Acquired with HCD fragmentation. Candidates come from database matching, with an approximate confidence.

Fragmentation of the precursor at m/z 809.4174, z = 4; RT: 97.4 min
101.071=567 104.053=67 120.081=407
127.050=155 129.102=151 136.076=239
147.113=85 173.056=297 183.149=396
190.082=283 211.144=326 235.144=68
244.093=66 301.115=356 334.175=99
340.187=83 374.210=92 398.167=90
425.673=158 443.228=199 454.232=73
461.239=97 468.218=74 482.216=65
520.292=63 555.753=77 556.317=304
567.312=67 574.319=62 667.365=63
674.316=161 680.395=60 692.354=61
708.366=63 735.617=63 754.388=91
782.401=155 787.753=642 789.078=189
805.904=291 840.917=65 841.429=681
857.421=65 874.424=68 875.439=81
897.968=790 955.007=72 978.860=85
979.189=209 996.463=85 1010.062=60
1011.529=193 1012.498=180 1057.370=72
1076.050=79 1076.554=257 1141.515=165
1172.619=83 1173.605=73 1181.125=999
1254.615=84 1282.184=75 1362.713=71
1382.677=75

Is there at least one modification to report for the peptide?
No, none.

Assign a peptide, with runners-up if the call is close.
* GDQPLYSIPIENILAVEKLEEESFKMKN - 99%

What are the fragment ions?
101.071 [imm Q], 104.053 [imm M], 120.081 [imm F], 136.076 [imm Y], 173.056 [b2], 183.149 [internal PL-CO], 211.144 [internal PL], 244.093 [internal DQ], 301.115 [b3], 340.187 [internal PIE], 374.210 [internal PLY], 398.167 [b4], 454.232 [internal DQPL], 461.239 [internal PLYS], 520.292 [y4], 567.312 [internal PIENI], 667.365 [y5], 674.316 [b6], 680.395 [internal PIENIL], 754.388 [y6], 787.753 [y20+++], 805.904 [y13++], 841.429 [y14++], 874.424 [b8], 897.968 [y15++], 978.860 [y25+++], 979.189 [y25+++ isotope], 1011.529 [y17++], 1076.050 [y18++], 1141.515 [y9], 1172.619 [y20-NH3++], 1181.125 [y20++], 1254.615 [y10], 1362.713 [y23++], 1382.677 [y11]

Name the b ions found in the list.
b2, b3, b4, b6 and b8.

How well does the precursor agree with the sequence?
By calculation the m/z is 809.4205, which means an error of -3.9 ppm.

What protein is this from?
Ras GTPase-activating protein 3 (RASA3, Q14644), residues 617 to 644.

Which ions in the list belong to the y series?
y4, y5, y6, y9, y10, y11, y13, y14, y15, y17, y18, y20, y23 and y25.